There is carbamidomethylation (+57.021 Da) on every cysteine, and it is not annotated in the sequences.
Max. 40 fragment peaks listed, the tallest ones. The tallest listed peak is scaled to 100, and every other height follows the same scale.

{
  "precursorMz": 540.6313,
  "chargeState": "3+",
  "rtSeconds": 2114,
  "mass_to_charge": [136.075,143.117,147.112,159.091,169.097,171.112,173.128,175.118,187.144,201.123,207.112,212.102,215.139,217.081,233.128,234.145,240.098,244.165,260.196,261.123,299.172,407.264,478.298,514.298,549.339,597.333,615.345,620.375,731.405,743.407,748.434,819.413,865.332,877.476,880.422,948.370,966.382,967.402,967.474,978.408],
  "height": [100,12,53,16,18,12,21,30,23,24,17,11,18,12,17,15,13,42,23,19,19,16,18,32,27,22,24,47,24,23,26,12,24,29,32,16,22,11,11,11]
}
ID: KQGSLTQEQAAAFLK
ID confidence: almost certain, 99%
Elemental formula: C71H118N20O23 | Monoisotopic mass: 1618.8679 Da | Precursor mass error: +2.6 ppm | Matched intensity: 50% | Cleavages seen: 10 of 14 | Precursor neutral mass: 1618.872 Da | Residues the ladder does not order: K1-L5
Fragment assignments: y1 147.112 | y2 260.196 | y3 407.264 | y4 478.298 | y5 549.339 | y6 620.375 | y7 748.434 | y8 877.476 | b5 514.298 | b6 615.345 | b7 743.407 | y7-NH3 731.405 | b6-H2O 597.333 | b6-H2O 2+ 299.172 | int. SL-CO 173.128 | int. LT-CO 187.144 | int. SL 201.123 | int. LT 215.139

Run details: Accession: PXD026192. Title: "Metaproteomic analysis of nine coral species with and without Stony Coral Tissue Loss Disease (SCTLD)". Experimental condition: organism: Meandrina meandrites; material: coral nubbin (tissue with skeleton). The protein sample was treated with trypsin for digestion. Analysis was carried out on Orbitrap Fusion Lumos.